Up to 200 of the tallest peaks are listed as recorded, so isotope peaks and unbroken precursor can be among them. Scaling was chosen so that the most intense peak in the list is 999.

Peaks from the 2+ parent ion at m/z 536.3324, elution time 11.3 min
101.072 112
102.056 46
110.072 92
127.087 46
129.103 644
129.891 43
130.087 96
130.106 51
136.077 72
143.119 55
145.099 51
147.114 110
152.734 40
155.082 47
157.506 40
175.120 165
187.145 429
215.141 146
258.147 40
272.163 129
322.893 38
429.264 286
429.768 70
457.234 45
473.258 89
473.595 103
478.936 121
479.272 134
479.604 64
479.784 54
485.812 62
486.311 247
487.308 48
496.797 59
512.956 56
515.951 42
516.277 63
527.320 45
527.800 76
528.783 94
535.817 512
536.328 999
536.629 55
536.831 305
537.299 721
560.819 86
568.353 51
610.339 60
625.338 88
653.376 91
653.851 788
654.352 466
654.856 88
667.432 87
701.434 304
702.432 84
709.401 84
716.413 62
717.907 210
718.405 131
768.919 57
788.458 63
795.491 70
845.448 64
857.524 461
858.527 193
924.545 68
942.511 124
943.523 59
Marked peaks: 175.12 y1 +R; 486.31 y4 +PTL; 701.43 y6 +SK; 857.52 y8 +GV; 429.26 y8²⁺; 485.81 y9²⁺ +L; 215.14 b2 +TL; 272.16 b3 +G; 568.35 b6-H2O; 187.15 a2; 527.32 p-H2O²⁺; 429.77 y8²⁺ isotope; 702.43 y6 isotope; 858.53 y8 isotope
Top hit: TLGVSKPTLR
Match probability: 0.99
Formula: C47H86N14O14; Monoisotopic mass: 1070.6448 Da; Precursor error: +5.1 ppm; Bonds covered: 6 of 9; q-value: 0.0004; From protein: GntR bacterial regulatory protein HTH signature (DEACI_1376, A0A8S0W2V4); Location: 40-49; Protein's organism: Acididesulfobacillus acetoxydans

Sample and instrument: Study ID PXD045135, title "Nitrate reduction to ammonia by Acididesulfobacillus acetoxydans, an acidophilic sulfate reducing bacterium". Organism(s): Acididesulfobacillus acetoxydans. Recorded for this sample: strain: DSM 29876; material: cells; medium: anoxic basal medium with glycerol and yeast extract; time: mid-exponential phase; treatment: nitrate as electron acceptor (20 mM nitrate). Proteolysis: trypsin. Instrument: Orbitrap Exploris 480; fragmentation: HCD.